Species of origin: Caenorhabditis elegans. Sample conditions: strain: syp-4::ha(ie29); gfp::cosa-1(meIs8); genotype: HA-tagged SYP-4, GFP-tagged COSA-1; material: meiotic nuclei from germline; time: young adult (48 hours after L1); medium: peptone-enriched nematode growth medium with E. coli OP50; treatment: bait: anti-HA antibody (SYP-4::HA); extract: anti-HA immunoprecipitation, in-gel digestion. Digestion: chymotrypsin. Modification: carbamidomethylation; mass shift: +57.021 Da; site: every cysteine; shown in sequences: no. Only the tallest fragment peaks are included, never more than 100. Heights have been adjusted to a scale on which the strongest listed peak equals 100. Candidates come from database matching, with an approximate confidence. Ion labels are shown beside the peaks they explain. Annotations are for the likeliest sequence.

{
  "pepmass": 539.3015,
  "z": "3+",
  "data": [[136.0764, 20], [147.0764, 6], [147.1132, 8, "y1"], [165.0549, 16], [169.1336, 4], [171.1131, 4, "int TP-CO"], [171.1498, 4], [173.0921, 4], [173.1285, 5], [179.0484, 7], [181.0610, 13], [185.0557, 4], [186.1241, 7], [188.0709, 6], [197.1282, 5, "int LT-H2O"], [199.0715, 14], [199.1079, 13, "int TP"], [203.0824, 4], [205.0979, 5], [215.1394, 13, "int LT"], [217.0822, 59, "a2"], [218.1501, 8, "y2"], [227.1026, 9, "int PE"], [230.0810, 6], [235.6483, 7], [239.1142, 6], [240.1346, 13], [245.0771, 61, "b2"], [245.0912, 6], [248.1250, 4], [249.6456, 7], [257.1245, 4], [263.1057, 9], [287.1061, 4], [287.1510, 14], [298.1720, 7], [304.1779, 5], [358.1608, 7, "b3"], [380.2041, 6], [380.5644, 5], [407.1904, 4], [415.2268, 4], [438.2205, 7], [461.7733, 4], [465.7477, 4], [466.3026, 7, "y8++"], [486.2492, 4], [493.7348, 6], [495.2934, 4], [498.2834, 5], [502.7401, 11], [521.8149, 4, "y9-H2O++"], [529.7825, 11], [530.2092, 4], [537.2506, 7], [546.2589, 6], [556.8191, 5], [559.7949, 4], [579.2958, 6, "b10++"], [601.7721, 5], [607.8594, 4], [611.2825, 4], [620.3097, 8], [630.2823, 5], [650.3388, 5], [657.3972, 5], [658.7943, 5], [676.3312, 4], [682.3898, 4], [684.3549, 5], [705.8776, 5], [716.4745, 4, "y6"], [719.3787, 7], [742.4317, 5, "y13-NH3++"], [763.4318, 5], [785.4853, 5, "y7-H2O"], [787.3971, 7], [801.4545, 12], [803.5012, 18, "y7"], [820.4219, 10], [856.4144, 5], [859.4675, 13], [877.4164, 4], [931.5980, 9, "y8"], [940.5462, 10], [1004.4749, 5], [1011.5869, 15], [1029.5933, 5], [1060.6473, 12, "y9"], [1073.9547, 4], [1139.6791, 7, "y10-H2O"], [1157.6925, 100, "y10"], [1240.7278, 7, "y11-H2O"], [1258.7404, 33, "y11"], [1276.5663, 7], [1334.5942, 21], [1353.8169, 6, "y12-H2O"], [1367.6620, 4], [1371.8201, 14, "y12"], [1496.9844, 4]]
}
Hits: {"DELTPEKSKEKLAK": 0.99}
Modifications: none | Formula: C70H122N18O25 | Monoisotopic mass: 1614.8829 Da | Mass error: -0.1 ppm | Explained intensity: 46% | Bonds covered: 10 of 13 | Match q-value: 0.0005 | From protein: Reticulocalbin-3 (calu-1, G5EBH7) | Taxon: Caenorhabditis elegans | Peptide ends: one end was not made by the enzyme | Order not fixed by the main ion series: D1-E2, K9-E10, K11-L12